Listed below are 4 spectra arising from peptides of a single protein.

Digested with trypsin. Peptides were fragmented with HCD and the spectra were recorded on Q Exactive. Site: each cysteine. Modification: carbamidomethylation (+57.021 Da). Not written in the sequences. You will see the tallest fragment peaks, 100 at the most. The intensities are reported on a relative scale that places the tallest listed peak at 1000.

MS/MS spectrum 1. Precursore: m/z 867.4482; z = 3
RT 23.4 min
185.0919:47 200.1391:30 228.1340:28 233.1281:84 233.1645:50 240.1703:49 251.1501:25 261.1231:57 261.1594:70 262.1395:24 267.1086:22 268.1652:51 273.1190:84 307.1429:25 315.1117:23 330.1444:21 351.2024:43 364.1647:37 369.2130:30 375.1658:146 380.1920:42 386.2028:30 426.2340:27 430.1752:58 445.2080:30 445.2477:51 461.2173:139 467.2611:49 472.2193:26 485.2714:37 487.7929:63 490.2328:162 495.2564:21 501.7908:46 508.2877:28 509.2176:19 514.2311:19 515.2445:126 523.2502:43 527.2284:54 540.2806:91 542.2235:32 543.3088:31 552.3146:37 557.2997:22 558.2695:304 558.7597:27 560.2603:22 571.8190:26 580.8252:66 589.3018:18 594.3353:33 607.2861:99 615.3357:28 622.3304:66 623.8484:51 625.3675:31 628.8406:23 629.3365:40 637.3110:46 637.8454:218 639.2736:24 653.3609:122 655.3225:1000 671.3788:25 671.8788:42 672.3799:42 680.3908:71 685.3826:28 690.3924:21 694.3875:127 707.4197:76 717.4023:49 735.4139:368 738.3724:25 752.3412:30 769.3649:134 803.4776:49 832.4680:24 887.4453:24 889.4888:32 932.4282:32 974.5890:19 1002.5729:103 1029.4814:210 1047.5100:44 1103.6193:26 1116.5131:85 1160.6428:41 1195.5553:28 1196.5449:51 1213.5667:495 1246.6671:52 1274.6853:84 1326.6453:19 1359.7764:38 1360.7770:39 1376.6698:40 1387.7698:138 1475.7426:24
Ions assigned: 307.14 (y2), 364.16 (y3), 461.22 (y4), 558.27 (y5), 655.32 (y6), 769.36 (y7), 932.43 (y8), 1029.48 (y9), 515.24 (y9 2+), 1116.51 (y10), 558.76 (y10 2+), 1213.57 (y11), 607.29 (y11 2+), 1326.65 (y12), 228.13 (b3), 485.27 (b5), 622.33 (b6), 735.41 (b7), 832.47 (b8), 889.49 (b9), 445.25 (b9 2+), 1002.57 (b10), 501.79 (b10 2+), 1103.62 (b11), 552.31 (b11 2+), 1160.64 (b12), 580.83 (b12 2+), 1274.69 (b13), 637.85 (b13 2+), 1387.77 (b14), 694.39 (b14 2+), 752.34 (y7-NH3), 1195.56 (y11-H2O), 1196.54 (y11-NH3), 467.26 (b5-H2O), 717.40 (b7-H2O), 543.31 (b11-H2O 2+), 571.82 (b12-H2O 2+), 628.84 (b13-H2O 2+), 629.34 (b13-NH3 2+), 685.38 (b14-H2O 2+), 200.14 (a3), 594.34 (a6), 707.42 (a7), 1359.78 (a14), 185.09 (internal PS), 233.13 (internal PY-CO), 251.15 (internal HL), 261.12 (internal PY), 267.11 (internal EH), 268.17 (internal LPG), 273.12 (internal TGN), 315.11 (internal PGC), 369.21 (internal PGIT), 375.17 (internal PYN), 380.19 (internal EHL), 386.20 (internal ITGN), 426.23 (internal PGITG), 445.21 (internal PSPY), 472.22 (internal PYNP), 508.29 (internal LKEH), 509.22 (internal PPPGC), 540.28 (internal PGITGN), 1360.78 (a14 M+1)
Interpretation: GGLKEHLPGITGNLPSPYNPPPGCK, probability 99%

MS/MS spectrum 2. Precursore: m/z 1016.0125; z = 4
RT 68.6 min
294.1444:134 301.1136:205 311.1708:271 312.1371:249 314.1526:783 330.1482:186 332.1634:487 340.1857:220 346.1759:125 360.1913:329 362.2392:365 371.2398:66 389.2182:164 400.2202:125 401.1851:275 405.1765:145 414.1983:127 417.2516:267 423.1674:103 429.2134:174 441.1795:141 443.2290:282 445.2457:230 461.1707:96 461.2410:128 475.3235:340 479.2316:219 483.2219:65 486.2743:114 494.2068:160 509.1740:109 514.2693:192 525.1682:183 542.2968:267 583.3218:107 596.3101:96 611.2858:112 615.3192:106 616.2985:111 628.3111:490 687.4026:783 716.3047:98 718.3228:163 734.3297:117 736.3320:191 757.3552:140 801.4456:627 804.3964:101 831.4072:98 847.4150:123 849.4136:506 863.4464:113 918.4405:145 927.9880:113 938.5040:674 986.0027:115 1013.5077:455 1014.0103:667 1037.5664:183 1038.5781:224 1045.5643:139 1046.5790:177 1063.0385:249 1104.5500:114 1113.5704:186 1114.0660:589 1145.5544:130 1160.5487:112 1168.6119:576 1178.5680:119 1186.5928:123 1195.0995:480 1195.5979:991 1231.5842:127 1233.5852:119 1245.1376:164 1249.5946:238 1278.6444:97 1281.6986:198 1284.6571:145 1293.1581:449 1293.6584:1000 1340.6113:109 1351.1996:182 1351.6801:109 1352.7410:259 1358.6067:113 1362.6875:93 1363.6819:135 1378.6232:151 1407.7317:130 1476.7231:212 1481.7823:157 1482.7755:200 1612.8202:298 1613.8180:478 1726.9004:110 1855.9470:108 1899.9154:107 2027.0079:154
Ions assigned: 362.24 (y3), 475.32 (y4), 687.40 (y6), 801.45 (y7), 938.50 (y8), 1037.57 (y9), 1168.61 (y10), 1281.70 (y11), 1352.74 (y12), 1481.78 (y13), 1612.82 (y14), 863.45 (y15 2+), 1013.51 (y18 2+), 1063.04 (y19 2+), 1113.57 (y20 2+), 1195.10 (y21 2+), 1293.16 (y23 2+), 332.16 (b3), 445.25 (b4), 849.41 (b7), 1178.57 (b10), 1249.59 (b11), 1362.69 (b12), 1476.72 (b13), 461.24 (y8-NH3 2+), 1104.55 (y20-H2O 2+), 1186.59 (y21-NH3 2+), 1284.66 (y23-NH3 2+), 314.15 (b3-H2O), 831.41 (b7-H2O), 1160.55 (b10-H2O), 1231.58 (b11-H2O), 417.25 (a4), 301.11 (internal GDQ), 311.17 (internal NPV), 312.14 (internal PMT-H2O), 330.15 (internal PMT), 360.19 (internal PVY), 389.22 (internal IFQ), 400.22 (internal TALN), 401.19 (internal PMTA), 405.18 (internal FQE), 414.20 (internal GDQI), 479.23 (internal SMIF), 514.27 (internal PMTAL), 628.31 (internal PMTALN), 1014.01 (y18 2+ M+1), 1038.58 (y9 M+1), 1195.60 (y21 2+ M+1), 1293.66 (y23 2+ M+1), 1363.68 (b12 M+1), 1482.78 (y13 M+1), 1613.82 (y14 M+1)
Interpretation: ISMIFQEPMTALNPVYTVGDQIMEAIMVHNPDISKK, probability 99%

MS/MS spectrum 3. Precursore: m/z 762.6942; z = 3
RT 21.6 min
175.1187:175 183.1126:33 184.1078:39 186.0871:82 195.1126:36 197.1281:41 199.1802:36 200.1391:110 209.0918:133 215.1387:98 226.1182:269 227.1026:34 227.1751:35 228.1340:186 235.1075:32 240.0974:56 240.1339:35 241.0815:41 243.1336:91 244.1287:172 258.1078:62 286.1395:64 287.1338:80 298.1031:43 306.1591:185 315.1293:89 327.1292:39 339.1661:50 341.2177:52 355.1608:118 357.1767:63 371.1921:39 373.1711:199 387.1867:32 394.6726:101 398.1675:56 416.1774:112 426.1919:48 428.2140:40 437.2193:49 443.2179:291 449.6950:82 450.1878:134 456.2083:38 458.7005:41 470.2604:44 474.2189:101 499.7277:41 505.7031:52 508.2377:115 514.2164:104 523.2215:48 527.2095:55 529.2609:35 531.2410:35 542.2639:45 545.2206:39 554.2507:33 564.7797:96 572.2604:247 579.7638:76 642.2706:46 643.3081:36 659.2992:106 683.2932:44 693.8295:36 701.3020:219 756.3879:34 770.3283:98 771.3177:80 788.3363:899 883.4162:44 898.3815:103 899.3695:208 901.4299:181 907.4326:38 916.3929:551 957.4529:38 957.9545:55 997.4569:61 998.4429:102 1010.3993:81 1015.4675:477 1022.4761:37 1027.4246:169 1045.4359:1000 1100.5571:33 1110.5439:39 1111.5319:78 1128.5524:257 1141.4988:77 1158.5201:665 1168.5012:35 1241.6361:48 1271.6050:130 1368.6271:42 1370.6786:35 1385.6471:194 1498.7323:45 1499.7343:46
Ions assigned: 175.12 (y1), 306.16 (y2), 443.22 (y3), 572.26 (y4), 701.30 (y5), 916.39 (y7), 458.70 (y7 2+), 1045.44 (y8), 523.22 (y8 2+), 1158.52 (y9), 579.76 (y9 2+), 1271.61 (y10), 1385.65 (y11), 957.45 (y16 2+), 244.13 (b2), 373.17 (b3), 474.22 (b4), 531.24 (b5), 659.30 (b6), 788.34 (b7), 394.67 (b7 2+), 901.43 (b8), 1015.47 (b9), 508.24 (b9 2+), 1128.55 (b10), 564.78 (b10 2+), 1241.64 (b11), 1370.68 (b12), 1498.73 (b13), 426.19 (y3-NH3), 554.25 (y4-H2O), 683.29 (y5-H2O), 898.38 (y7-H2O), 899.37 (y7-NH3), 449.70 (y7-H2O 2+), 450.19 (y7-NH3 2+), 1027.42 (y8-H2O), 1141.50 (y9-NH3), 1368.63 (y11-NH3), 226.12 (b2-H2O), 227.10 (b2-NH3), 355.16 (b3-H2O), 456.21 (b4-H2O), 514.22 (b5-NH3), 642.27 (b6-NH3), 770.33 (b7-H2O), 771.32 (b7-NH3), 883.42 (b8-H2O), 997.46 (b9-H2O), 998.44 (b9-NH3), 499.73 (b9-NH3 2+), 1110.54 (b10-H2O), 1111.53 (b10-NH3), 1100.56 (a10), 186.09 (internal GQ), 199.18 (internal IL-CO), 200.14 (internal IN-CO), 215.14 (internal EI-CO), 227.18 (internal IL), 228.13 (internal IN), 240.10 (internal QE-H2O), 243.13 (internal EI), 258.11 (internal QE), 287.13 (internal TGQ), 315.13 (internal GQE), 339.17 (internal EIN-H2O), 341.22 (internal INI), 357.18 (internal EIN), 371.19 (internal QEI), 416.18 (internal ETGQ), 428.21 (internal GQEI), 470.26 (internal EINI), 957.95 (y16 2+ M+1), 1499.73 (b13 M+1)
Interpretation: DKETGQEINILEQSEEHMR, probability 99%

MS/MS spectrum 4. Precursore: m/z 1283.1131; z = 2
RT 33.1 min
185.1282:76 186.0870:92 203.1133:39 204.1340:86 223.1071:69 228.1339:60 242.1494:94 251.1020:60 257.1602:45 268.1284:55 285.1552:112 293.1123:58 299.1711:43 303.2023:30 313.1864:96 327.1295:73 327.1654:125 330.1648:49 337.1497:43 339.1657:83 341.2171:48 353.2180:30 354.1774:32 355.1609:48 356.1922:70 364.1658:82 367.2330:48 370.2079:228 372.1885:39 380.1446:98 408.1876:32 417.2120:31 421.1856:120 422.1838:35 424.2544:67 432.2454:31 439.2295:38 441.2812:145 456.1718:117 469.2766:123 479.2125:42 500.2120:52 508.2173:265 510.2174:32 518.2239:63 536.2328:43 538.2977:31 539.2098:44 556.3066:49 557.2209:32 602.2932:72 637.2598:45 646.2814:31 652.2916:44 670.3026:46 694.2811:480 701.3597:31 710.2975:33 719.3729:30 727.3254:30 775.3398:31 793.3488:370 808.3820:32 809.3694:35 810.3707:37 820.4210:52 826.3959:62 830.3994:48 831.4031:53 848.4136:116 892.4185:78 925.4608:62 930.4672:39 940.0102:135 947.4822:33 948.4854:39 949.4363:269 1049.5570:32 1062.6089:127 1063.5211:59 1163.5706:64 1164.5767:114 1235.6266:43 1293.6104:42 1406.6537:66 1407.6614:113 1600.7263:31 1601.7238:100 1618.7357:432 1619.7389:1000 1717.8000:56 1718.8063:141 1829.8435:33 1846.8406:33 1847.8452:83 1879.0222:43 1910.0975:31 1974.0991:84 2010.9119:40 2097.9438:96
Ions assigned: 204.13 (y2), 364.17 (y3), 421.19 (y4), 508.22 (y5), 637.26 (y6), 694.28 (y7), 793.35 (y8), 892.42 (y9), 949.44 (y10), 1163.57 (y12), 1406.65 (y14), 1618.74 (y16), 1717.80 (y17), 1846.84 (y18), 185.13 (b2), 313.19 (b3), 370.21 (b4), 469.28 (b5), 556.31 (b6), 719.37 (b7), 848.41 (b8), 947.48 (b9), 775.34 (y8-H2O), 1600.73 (y16-H2O), 538.30 (b6-H2O), 701.36 (b7-H2O), 830.40 (b8-H2O), 441.28 (a5), 820.42 (a8), 186.09 (internal QG), 223.11 (internal SY-CO), 242.15 (internal LQ), 251.10 (internal SY), 285.16 (internal QGV), 293.11 (internal YE), 299.17 (internal LQG), 327.13 (internal PDN), 372.19 (internal QGVS), 380.14 (internal SYE), 456.17 (internal PDNE), 479.21 (internal VSYE), 557.22 (internal PDNET), 670.30 (internal PDNETL), 948.49 (b9 M+1)
Interpretation: ALQGVSYEVPDNETLGVVGESGCGK, probability 99%

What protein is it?
Oligopeptide transport ATP-binding protein AppD (appD, B5Y897, Coprothermobacter proteolyticus).

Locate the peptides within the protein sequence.
ALQGVSYEVPDNETLGVVGESGCGK (25-49), DKETGQEINILEQSEEHMR (76-94), ISMIFQEPMTALNPVYTVGDQIMEAIMVHNPDISKK (101-136), GGLKEHLPGITGNLPSPYNPPPGCK (274-298).

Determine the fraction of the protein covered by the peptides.
The covered part amounts to 105 of 339 residues (31%).